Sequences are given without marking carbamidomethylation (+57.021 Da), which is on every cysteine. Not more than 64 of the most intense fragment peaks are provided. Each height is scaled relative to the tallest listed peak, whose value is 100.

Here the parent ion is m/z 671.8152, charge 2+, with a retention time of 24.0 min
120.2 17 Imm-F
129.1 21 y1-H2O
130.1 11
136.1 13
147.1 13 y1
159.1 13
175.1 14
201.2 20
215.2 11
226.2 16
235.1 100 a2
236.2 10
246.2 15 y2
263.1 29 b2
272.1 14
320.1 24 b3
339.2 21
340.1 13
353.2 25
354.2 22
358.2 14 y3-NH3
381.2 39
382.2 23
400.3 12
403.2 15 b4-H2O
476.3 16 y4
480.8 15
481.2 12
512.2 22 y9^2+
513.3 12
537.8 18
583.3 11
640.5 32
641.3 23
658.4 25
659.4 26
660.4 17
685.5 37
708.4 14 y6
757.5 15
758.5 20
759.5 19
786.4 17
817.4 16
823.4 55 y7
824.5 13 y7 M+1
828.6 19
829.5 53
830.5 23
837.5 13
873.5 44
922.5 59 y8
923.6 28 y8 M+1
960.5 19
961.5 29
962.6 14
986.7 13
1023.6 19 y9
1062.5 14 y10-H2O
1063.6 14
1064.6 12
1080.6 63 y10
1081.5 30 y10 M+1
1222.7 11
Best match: DFGTVDTMTEVK (prob. 99%)
Modifications: none; Calculated mass: 1341.6122 Da; Error: +2.7 ppm; Protein match: Porphyromonas-type peptidyl-arginine deiminase (Nmar_0687, A9A494); Taxon: Nitrosopumilus maritimus; Neutral mass: 1341.616 Da; Stretches of unproven order: D1-F2, T7-M8, T9-E10

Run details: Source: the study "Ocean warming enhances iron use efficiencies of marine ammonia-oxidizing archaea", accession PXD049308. Biological source: Nitrosopumilus maritimus SCM1. Cleaved with trypsin. Instrument | Orbitrap Fusion. Fragment m/z values are accurate only to about 0.5.